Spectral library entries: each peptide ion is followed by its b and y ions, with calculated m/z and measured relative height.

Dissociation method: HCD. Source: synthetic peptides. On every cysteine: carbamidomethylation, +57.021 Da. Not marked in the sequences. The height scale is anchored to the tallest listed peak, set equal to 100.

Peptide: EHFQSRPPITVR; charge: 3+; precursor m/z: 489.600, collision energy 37
175.119 20.0 <y1>
267.109 22.0 <b2>
274.187 2.0 <y2>
293.190 2.0 <y5(2+)>
341.716 7.0 <y6(2+)>
375.235 5.0 <y3>
414.177 4.0 <b3>
419.767 2.0 <y7(2+)>
463.283 15.0 <y8(2+)>
488.319 2.0 <y4>
527.312 35.0 <y9(2+)>
585.372 11.0 <y5>
600.846 100.0 <y10(2+)>
669.375 2.0 <y11(2+)>
682.425 30.0 <y6>

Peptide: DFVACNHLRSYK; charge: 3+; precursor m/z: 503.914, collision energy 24
263.103 18.0 <b2>
362.171 3.0 <b3>
459.251 1.0 <y7(2+)>
539.267 10.0 <y8(2+)>
574.785 66.0 <y9(2+)>
624.319 100.0 <y10(2+)>

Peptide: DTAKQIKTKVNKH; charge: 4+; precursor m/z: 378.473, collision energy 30
156.077 100.0 <y1>
217.082 13.0 <b2>
249.145 5.0 <y4(2+)>
284.172 4.0 <y2>
313.193 3.0 <y5(2+)>
363.716 13.0 <y6(2+)>
398.215 8.0 <y3>
408.591 19.0 <y10(3+)>
427.764 11.0 <y7(2+)>
432.270 33.0 <y11(3+)>
465.953 12.0 <y12(3+)>
484.306 10.0 <y8(2+)>
497.283 13.0 <y4>
548.335 11.0 <y9(2+)>
612.383 7.0 <y10(2+)>
625.378 7.0 <y5>
726.426 7.0 <y6>
854.521 5.0 <y7>

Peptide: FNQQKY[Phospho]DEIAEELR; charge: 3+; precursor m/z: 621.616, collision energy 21
175.119 5.0 <y1>
262.119 4.0 <b2>
288.203 11.0 <y2>
309.166 4.0 <y5(2+)>
365.708 11.0 <y6(2+)>
417.246 12.0 <y3>
502.697 5.0 <b7(2+)>
518.236 4.0 <b4>
546.288 45.0 <y4>
567.219 57.0 <b8(2+)>
617.325 100.0 <y5>
623.761 48.0 <b9(2+)>
659.279 23.0 <b10(2+)>
723.800 4.0 <b11(2+)>
730.409 14.0 <y6>
788.322 4.0 <b12(2+)>
801.364 7.0 <y12(2+)>
858.385 6.0 <y13(2+)>
1133.430 28.0 <b8>

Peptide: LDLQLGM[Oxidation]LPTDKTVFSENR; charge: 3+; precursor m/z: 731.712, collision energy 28
175.119 1.0 <y1>
229.118 26.0 <b2>
289.162 7.0 <y2>
342.202 16.0 <b3>
418.204 1.0 <y3>
470.261 21.0 <b4>
490.762 3.0 <y8(2+)>
505.237 7.0 <y4>
583.345 10.0 <b5>
598.799 2.0 <y10(2+)>
647.325 33.0 <y11(2+)>
652.305 28.0 <y5>
703.867 11.0 <y12(2+)>
721.882 1.0 <b13(2+)>
751.373 8.0 <y6>
771.416 1.0 <b14(2+)>
777.385 8.0 <y13(2+)>
787.402 3.0 <b7>
805.896 100.0 <y14(2+)>
852.421 9.0 <y7>
862.438 89.0 <y15(2+)>
900.486 2.0 <b8>
926.467 27.0 <y16(2+)>
980.516 6.0 <y8>
983.009 14.0 <y17(2+)>
1040.523 12.0 <y18(2+)>
1095.543 1.0 <y9>
1293.643 10.0 <y11>

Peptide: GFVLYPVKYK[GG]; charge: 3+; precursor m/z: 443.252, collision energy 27
205.097 39.0 <b2>
261.156 4.0 <y1>
304.166 19.0 <b3>
374.721 89.0 <y5(2+)>
417.250 3.0 <b4>
424.219 14.0 <y2>
456.253 34.0 <y6(2+)>
552.314 21.0 <y3>
580.313 1.0 <b5>
651.382 15.0 <y4>
748.435 100.0 <y5>
911.499 21.0 <y6>
1024.583 2.0 <y7>